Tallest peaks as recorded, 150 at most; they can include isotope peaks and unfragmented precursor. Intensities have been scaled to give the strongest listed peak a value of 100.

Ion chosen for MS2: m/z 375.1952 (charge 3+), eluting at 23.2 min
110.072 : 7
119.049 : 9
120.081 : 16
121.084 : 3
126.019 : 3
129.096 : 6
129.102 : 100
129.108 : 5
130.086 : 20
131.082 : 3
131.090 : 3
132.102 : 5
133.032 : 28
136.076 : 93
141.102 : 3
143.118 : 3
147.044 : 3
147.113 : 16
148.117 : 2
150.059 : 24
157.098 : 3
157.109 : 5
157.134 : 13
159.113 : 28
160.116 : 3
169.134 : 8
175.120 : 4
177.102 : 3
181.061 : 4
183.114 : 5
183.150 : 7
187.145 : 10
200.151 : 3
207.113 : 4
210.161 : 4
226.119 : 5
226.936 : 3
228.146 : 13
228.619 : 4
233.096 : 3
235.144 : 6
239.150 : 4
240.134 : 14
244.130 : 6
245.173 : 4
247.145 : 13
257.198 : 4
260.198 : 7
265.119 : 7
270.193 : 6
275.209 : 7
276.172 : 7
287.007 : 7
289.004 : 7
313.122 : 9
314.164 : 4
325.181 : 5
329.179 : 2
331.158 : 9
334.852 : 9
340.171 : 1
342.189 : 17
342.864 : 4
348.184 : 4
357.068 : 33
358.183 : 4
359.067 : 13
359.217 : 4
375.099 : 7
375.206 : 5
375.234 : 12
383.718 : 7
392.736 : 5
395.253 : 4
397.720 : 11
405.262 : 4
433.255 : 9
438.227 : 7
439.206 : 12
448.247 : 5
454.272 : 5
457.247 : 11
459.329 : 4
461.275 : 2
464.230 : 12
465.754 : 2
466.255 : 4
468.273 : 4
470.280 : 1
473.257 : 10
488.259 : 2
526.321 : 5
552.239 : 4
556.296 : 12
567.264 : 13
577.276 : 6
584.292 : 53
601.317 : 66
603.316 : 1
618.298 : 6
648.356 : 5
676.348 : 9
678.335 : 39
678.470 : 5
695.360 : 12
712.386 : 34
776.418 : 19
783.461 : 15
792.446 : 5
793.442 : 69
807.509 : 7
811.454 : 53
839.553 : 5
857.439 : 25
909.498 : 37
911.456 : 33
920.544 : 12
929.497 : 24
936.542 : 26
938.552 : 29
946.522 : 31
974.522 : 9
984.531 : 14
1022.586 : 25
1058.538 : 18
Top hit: RANNQKVYM
Conf.: 0.99
Alternative assignments: nothing close
PTMs: none | Elemental formula: C47H78N16O14S | Calculated monoisotopic mass: 1122.5604 Da | Precursor mass error: +3.0 ppm | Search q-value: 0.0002 | Protein match: Spectrin beta chain, non-erythrocytic 1 (SPTBN1, Q01082) | Measured neutral mass: 1122.564 Da | Residues whose order the peaks leave open: R1-A2
Fragment ions:
136.076 → immonium Y
150.059 → y1
200.151 → a2
228.146 → b2
228.619 → b4++
313.122 → y2
342.189 → b3
348.184 → b6-NH3++
397.720 → b7-NH3++
439.206 → b4-NH3
556.296 → a5
567.264 → b5-NH3
584.292 → b5
695.360 → b6-NH3
712.386 → b6
783.461 → a7
793.442 → b7-H2O
811.454 → b7
946.522 → a8
974.522 → b8

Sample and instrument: Derived from Homo sapiens. Sample conditions: material: primary tumor tissue (colon); clinical group: colorectal adenocarcinoma; extract: HLA class I peptides (W6/32 immunoprecipitation). The peptides were not produced by a protease digestion step. MS instrument: Orbitrap Ascend.